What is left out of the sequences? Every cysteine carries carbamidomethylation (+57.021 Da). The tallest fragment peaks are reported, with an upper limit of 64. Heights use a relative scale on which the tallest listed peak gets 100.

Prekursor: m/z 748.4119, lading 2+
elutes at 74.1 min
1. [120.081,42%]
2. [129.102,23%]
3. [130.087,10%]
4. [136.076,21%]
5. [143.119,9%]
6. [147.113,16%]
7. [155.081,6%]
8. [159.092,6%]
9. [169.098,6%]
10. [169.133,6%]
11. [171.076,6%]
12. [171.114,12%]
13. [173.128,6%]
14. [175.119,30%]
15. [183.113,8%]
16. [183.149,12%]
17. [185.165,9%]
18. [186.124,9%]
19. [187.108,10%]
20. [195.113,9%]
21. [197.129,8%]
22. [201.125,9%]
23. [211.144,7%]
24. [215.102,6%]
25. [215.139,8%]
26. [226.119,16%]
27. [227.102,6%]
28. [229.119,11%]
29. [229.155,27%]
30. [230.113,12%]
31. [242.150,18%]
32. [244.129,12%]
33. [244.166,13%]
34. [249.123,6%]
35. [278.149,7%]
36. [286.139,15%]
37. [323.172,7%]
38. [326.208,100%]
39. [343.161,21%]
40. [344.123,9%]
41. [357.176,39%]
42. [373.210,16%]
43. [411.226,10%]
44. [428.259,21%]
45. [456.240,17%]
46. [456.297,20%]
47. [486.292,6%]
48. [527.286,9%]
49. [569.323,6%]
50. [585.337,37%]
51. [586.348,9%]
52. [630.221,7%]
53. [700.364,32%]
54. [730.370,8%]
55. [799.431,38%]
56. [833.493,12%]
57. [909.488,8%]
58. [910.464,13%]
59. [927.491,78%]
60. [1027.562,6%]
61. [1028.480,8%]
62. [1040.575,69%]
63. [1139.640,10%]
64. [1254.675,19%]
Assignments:
y1 +R: 175.119
y4 +PAL: 456.297
y5 +E: 585.337
y6 +D: 700.364
y7 +V: 799.431
y8 +Q: 927.491
y9 +I: 1040.575
y10 +V: 1139.640
y11 +D: 1254.675
b3 +AGI: 242.150
b4 +D: 357.176
b5 +V: 456.240
b6 +I: 569.323
y8-H2O: 909.488
y8-NH3: 910.464
GI-CO internal: 143.119
PA internal: 169.098
GI internal: 171.114
DV-CO internal: 187.108
ID-CO internal: 201.125
DV internal: 215.102
EP internal: 227.102
ID internal: 229.119
GID internal: 286.139
QVD internal: 343.161
EPAL internal: 411.226
First choice: AGIDVIQVDEPALR
Confidence: 99%
Not ruled out: none
Chemical formula: C65H110N18O22 | Monoisotopic mass: 1494.8042 Da | Precursor error: +3.4 ppm | Explained intensity: 51% | Neutral mass: 1494.809 Da

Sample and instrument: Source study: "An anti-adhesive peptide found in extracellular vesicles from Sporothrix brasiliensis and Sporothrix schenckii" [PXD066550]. Sample origin: Sporothrix sp. The protease used was trypsin. Instrument = Orbitrap Exploris 480; fragmentation = HCD.